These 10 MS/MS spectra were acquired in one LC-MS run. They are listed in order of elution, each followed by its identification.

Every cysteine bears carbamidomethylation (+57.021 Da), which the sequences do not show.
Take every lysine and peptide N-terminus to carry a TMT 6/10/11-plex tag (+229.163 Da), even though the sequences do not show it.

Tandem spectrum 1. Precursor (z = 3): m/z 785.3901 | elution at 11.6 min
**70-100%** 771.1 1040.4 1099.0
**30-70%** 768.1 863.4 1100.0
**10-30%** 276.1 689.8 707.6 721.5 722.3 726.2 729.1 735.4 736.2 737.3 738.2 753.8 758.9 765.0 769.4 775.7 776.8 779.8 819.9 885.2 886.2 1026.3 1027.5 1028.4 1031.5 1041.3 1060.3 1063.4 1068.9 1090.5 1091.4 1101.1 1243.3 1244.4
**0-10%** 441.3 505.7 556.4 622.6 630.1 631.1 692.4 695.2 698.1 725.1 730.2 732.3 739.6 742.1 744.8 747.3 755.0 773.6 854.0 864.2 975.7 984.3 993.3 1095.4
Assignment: ASSSYRETPSSSPASPQETR
Assignment confidence: 99%
Formula: C94[13C]4H157N28[15N]O38 | Protein's organism: Homo sapiens | Order taken from the database: S3-Y5, P9-S12, P13-A14, P16-Q17
Peak annotations:
y2 276.1
b6^2 441.3
b7^2 505.7
b8^2 556.4
y12^2 622.6
y5 630.1
b5 725.1
b12^2 735.4
y14^2 737.3
p-H2O^3 779.8
b14^2 819.9
b15-H2O^2 854.0
b15^2 863.4
y8 885.2
b17^2 975.7
y18^2 984.3
y19^2 1027.5
b18^2 1040.4
b19^2 1090.5

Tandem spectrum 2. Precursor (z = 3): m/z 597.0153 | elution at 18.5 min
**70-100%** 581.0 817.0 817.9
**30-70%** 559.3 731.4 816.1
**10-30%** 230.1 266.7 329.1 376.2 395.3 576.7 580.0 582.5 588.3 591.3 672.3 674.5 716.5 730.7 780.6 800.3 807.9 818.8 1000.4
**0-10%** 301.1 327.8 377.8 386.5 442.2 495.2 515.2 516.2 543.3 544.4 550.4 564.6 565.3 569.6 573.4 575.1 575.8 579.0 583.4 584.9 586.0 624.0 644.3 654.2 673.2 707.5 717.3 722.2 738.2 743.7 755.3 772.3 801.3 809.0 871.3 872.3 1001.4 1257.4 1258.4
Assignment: VLTEQAEQERK
Assignment confidence: 99%
Formula: C71[13C]8H135N19[15N]2O25 | Protein's organism: Homo sapiens | Order taken from the database: none
Peak annotations:
y2^2 266.7
a1 301.1
b1 329.1
y1 376.2
y4^2 395.3
b2 442.2
y6^2 495.2
b3 543.3
y7^2 559.3
b8^2 564.6
p-H2O^3 591.3
y8^2 624.0
y3-NH3 or a4 644.3
b4-H2O 654.2
b4 672.3
b4 13C 673.2
y9^2 674.5
b10^2 707.5
y10^2 731.4
b5 800.3
b5 13C 801.3
b6 871.3
b6 13C 872.3
b7 1000.4
b7 13C 1001.4
b9 1257.4
b9 13C 1258.4

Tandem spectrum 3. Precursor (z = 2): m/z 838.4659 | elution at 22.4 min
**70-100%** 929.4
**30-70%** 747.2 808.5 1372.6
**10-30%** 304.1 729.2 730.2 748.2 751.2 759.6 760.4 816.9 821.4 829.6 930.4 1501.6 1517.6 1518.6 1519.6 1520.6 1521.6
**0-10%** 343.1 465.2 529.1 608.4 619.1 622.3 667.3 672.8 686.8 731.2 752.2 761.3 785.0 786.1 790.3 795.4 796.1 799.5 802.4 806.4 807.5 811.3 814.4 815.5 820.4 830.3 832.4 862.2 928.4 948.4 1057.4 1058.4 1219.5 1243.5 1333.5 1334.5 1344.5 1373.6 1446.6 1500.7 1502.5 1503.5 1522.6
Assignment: LNKDQWEER
Assignment confidence: 99%
Formula: C68[13C]8H120N18[15N]2O22 | Protein's organism: Homo sapiens | Order taken from the database: none
Peak annotations:
y2 304.1
b1 343.1
b4^2 465.2
y4 619.1
y8^2 667.3
y5-H2O 729.2
y5 747.2
y5 13C 748.2
b8^2 751.2
b3 814.4
b3 13C 815.5
p-H2O^2 829.6
y6 862.2
b4 929.4
b4 13C 930.4
b5 1057.4
b5 13C 1058.4
y7 1219.5
b6 1243.5
y8 1333.5
y8 13C 1334.5
a7 1344.5
b7 1372.6
b7 13C 1373.6
b8 1501.6
b8 13C 1502.5

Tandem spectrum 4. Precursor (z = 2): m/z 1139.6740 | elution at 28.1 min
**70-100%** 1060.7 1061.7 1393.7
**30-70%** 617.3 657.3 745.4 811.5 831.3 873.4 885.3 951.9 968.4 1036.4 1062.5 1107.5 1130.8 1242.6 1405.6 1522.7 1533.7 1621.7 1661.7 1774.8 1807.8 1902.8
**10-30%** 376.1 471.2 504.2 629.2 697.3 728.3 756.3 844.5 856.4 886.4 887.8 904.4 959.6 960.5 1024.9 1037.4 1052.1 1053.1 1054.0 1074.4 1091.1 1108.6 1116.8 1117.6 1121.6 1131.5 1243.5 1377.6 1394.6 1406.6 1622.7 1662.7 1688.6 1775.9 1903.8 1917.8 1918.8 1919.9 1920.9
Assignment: LQGEVEKYQQLQK
Assignment confidence: 99%
Formula: C94[13C]12H175N22[15N]3O29 | Protein's organism: Homo sapiens | Order taken from the database: G3-E4
Peak annotations:
y1 376.1
b2 471.2
y2 504.2
y3 617.3
a4 629.2
b4 657.3
y7^2 697.3
a5 or y4-NH3 728.3
y4 745.4
b5 756.3
y9^2 811.5
b10^2 831.3
y5-NH3 856.4
y5 873.4
b6 885.3
b6 13C 886.4
y11^2 904.4
b12^2 951.9
y12-H2O^2 959.6
y12^2 968.4
y6 1036.4
y6 13C 1037.4
p-H2O^2 1130.8
p-NH3^2 1131.5
b7 1242.6
b7 13C 1243.5
a8 1377.6
y7 1393.7
y7 13C 1394.6
b8 1405.6
b8 13C 1406.6
y8 1522.7
b9 1533.7
y9 1621.7
y9 13C 1622.7
b10 1661.7
b10 13C 1662.7
b11 1774.8
b11 13C 1775.9
y11 1807.8
b12 1902.8
b12 13C 1903.8

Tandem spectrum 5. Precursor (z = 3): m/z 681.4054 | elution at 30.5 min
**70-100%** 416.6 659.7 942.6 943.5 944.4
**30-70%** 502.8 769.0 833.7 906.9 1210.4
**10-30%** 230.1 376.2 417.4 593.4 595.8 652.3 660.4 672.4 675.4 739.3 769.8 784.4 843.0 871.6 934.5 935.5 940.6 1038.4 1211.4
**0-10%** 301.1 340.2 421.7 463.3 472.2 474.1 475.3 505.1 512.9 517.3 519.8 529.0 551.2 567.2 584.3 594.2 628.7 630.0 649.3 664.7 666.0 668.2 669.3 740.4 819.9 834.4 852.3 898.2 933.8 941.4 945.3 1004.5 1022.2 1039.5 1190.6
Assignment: AGFYALGEGDKVK
Assignment confidence: 99%
Formula: C86[13C]12H155N18[15N]3O25 | Protein's organism: Homo sapiens | Order taken from the database: G9-D10
Peak annotations:
b1 301.1
b2-H2O 340.2
y1 376.2
y3^2 416.6
y2 475.3
y5^2 502.8
b3 505.1
b8^2 519.8
y6^2 567.2
y7^2 595.8
y8^2 652.3
b4 668.2
p-H2O^3 675.4
b5 739.3
b5 13C 740.4
y10^2 769.0
b11^2 784.4
b12^2 833.7
y11^2 843.0
b6 852.3
y12^2 871.6
y5 1004.5
b8 1038.4
b8 13C 1039.5
y7 1190.6
b10 1210.4
b10 13C 1211.4

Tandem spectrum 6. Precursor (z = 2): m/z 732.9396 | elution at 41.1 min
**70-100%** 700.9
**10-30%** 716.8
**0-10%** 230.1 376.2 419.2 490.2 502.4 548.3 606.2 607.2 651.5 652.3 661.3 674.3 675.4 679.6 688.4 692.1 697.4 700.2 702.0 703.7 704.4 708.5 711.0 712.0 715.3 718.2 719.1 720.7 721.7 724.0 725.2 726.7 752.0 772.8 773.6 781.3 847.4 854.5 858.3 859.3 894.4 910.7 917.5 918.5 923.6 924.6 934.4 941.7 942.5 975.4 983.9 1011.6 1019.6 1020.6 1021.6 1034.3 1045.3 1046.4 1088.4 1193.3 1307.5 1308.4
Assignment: M(+15.99)LQWLATK
Assignment confidence: 90%
Formula: C62[13C]8H115N13[15N]2O16S | Protein's organism: Homo sapiens | Order taken from the database: M1-Q3, A6-T7
Peak annotations:
y1 376.2
y3 548.3
y4 661.3
p-H2O^2 724.0
y5 847.4
b5 917.5

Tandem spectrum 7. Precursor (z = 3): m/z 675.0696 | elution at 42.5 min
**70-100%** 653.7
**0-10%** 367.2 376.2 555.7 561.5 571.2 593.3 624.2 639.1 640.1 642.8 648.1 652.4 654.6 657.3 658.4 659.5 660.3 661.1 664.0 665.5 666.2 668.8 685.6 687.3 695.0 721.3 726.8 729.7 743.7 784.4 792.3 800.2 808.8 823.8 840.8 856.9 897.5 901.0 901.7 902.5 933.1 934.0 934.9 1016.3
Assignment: LIDWSALM(+15.99)DKK
Assignment confidence: 90%
Formula: C84[13C]12H158N17[15N]3O24S | Protein's organism: Homo sapiens | Order taken from the database: L1-D3, W4-D9
Peak annotations:
y2^2 367.2
b3 571.2
y8^2 726.8

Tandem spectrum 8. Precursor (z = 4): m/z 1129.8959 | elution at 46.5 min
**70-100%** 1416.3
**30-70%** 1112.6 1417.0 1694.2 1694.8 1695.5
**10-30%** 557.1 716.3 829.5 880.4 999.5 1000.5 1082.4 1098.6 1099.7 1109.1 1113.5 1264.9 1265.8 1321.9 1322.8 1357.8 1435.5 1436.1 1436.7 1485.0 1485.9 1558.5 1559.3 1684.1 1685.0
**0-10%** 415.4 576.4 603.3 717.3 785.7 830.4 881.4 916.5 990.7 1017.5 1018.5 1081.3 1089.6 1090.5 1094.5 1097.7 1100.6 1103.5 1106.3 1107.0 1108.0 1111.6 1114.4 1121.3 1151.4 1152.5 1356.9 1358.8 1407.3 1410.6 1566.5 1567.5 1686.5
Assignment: NSTALISTIPGTYVGVANPVPASLLLNKDPNLGLNRDPR
Assignment confidence: 90%
Formula: C195[13C]8H337N53[15N]2O60 | Protein's organism: Homo sapiens | Order taken from the database: N1-A4, P10-T12, V16-A17, P19-D29, P30-R39
Peak annotations:
y10^2 576.4
b4 603.3
b5 716.3
b5 13C 717.3
b6 829.5
b6 13C 830.4
b7 916.5
b8-H2O 999.5
b8-H2O 13C 1000.5
b8 1017.5
b8 13C 1018.5
b9-H2O 1112.6
b9-H2O 13C 1113.5
y10 1151.4
y10 13C 1152.5
y21^2 1264.9
y22^2 1321.9
y24^2 1407.3
y25^2 1435.5
y26^2 1485.0
y27^2 1566.5
y30^2 1694.2

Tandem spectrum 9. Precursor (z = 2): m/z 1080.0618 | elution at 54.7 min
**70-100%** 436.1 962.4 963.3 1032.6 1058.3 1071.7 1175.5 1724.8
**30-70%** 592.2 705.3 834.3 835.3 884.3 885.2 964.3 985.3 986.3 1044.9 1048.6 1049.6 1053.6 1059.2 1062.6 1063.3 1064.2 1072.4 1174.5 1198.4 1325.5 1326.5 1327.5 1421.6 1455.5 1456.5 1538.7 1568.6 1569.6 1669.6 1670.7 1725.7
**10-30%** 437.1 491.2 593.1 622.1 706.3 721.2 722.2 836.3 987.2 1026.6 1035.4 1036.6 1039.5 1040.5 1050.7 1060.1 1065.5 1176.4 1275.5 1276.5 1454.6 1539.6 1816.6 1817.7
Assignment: NFTLEQIVTYVADTCR
Assignment confidence: 99%
Formula: C92[13C]4H152N23[15N]O30S | Protein's organism: Homo sapiens | Order taken from the database: N1-F2, I7-V8, A12-D13, T14-R16
Peak annotations:
y3 436.1
y3 13C 437.1
b2 491.2
b3 592.2
b3 13C 593.1
y5 622.1
b4 705.3
y6 721.2
b5 834.3
y7 884.3
b6 962.4
y8 985.3
b8 1174.5
b9 1275.5
y11 1325.5
y12 1454.6

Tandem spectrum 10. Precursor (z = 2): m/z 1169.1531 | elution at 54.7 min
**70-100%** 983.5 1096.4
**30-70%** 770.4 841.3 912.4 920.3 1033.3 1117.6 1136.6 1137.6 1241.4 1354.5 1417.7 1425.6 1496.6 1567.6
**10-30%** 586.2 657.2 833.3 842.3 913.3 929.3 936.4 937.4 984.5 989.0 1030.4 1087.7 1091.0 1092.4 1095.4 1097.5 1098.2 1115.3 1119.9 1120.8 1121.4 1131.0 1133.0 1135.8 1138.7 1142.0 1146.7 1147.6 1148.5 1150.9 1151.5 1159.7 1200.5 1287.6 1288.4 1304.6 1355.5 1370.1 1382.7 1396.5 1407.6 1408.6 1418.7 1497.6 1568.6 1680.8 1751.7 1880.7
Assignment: GAVEALAAALAHISGATSVDQR
Assignment confidence: 90%
Formula: C97[13C]4H170N29[15N]O33 | Protein's organism: Homo sapiens | Order taken from the database: G1-E4, A11-H12, G15-R22
Peak annotations:
b4 586.2
b5 657.2
b6 770.4
y8 833.3
b7 841.3
b7 13C 842.3
b8 912.4
b8 13C 913.3
y9 920.3
b9 983.5
b9 13C 984.5
y10 1033.3
b10 1096.4
b10 13C 1097.5
y12 1241.4
b12 1304.6
y13 1354.5
y13 13C 1355.5
y14-H2O 1407.6
y14-H2O 13C 1408.6
b13 1417.7
b13 13C 1418.7
y14 1425.6
y15 1496.6
y15 13C 1497.6
y16 1567.6
y16 13C 1568.6
y17 1680.8
y18 1751.7

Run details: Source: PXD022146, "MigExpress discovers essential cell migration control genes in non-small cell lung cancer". The analysed material came from Homo sapiens. Sample conditions: material: cultured cells (cell lysate); medium: RPMI with 10% FBS. Protein cleavage by trypsin. Recorded with CID fragmentation (instrument: Orbitrap Fusion Lumos). Fragment tolerance: 0.5 m/z.